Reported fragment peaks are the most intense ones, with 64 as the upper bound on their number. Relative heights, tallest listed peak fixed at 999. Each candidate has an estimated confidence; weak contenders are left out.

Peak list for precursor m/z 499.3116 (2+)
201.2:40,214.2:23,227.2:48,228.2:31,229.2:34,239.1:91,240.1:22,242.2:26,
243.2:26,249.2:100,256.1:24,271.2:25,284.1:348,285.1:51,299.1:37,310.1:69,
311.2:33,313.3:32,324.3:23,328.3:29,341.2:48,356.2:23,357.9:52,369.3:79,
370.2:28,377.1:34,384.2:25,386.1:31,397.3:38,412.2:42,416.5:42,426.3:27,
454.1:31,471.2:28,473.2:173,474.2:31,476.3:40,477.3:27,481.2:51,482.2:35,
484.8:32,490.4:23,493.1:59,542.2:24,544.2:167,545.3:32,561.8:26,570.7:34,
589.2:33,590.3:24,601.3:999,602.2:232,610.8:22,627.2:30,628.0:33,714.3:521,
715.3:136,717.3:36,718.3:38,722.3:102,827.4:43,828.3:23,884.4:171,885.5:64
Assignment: IGIIGAGGIAR
Confidence in the match: 99%
Not ruled out: nothing close
Elemental formula: C44H80N14O12; Theoretical neutral mass: 996.6080 Da; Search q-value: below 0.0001; Order taken from the database: G7-R11
Identified fragments: 256.1 a3; 284.1 b3; 369.3 a4; 397.3 b4; 426.3 a5; 473.2 y5; 474.2 y5 isotope; 544.2 y6; 545.3 y6 isotope; 601.3 y7; 602.2 y7 isotope; 714.3 y8; 715.3 y8 isotope; 827.4 y9; 828.3 y9 isotope; 884.4 y10; 885.5 y10 isotope

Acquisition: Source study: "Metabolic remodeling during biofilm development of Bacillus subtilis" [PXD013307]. Sample origin: Bacillus subtilis subsp. subtilis NCIB 3610 = ATCC 6051 = DSM 10. Conditions of this sample: strain: NCIB 3610; material: pellicle biofilm cells; time: 32 h. Proteolysis was carried out with trypsin. For these spectra the fragmentation method was HCD. Fragment masses are of low resolution, good to about 0.5 m/z.